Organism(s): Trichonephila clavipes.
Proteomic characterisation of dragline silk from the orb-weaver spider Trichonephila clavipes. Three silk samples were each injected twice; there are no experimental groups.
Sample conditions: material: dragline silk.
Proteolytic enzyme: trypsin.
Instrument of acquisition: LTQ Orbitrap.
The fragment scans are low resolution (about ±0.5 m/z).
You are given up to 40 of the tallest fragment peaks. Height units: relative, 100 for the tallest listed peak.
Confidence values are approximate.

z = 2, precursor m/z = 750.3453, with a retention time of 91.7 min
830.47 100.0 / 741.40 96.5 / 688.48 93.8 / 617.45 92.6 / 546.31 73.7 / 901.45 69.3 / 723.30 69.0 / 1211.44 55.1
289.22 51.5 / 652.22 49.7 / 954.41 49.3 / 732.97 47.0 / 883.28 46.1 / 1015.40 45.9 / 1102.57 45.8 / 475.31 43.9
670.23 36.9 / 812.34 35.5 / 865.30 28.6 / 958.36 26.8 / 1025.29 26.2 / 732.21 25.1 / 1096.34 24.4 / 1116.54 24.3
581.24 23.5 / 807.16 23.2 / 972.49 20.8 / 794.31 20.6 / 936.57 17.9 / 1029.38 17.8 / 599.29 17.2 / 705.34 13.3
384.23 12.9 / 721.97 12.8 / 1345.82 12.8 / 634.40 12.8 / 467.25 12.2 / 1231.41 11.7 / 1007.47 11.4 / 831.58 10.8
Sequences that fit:
#1 GPGGDSGAAAAAAAADGGR: moderate, 70%
#2 GPGGESGGAAAAAAADGGR: very weak, 25%
More than one sequence is compatible with the scan.
Observed mass: 1498.676 Da
Identified fragments for the leading candidate: 289.22 = y(3), 384.23 = b(5), 475.31 = y(5), 546.31 = y(6), 581.24 = b(8)-H2O, 599.29 = b(8), 617.45 = y(7), 652.22 = b(9)-H2O, 670.23 = b(9), 688.48 = y(8), 721.97 = y(18)^2, 723.30 = b(10)-H2O, 794.31 = b(11)-H2O, 812.34 = b(11), 830.47 = y(10), 831.58 = y(10)+i, 865.30 = b(12)-H2O, 883.28 = b(12), 901.45 = y(11), 936.57 = b(13)-H2O, 954.41 = b(13), 972.49 = y(12), 1007.47 = b(14)-H2O, 1025.29 = b(14), 1029.38 = y(13), 1096.34 = b(15), 1116.54 = y(14), 1211.44 = b(16), 1231.41 = y(15), 1345.82 = y(17)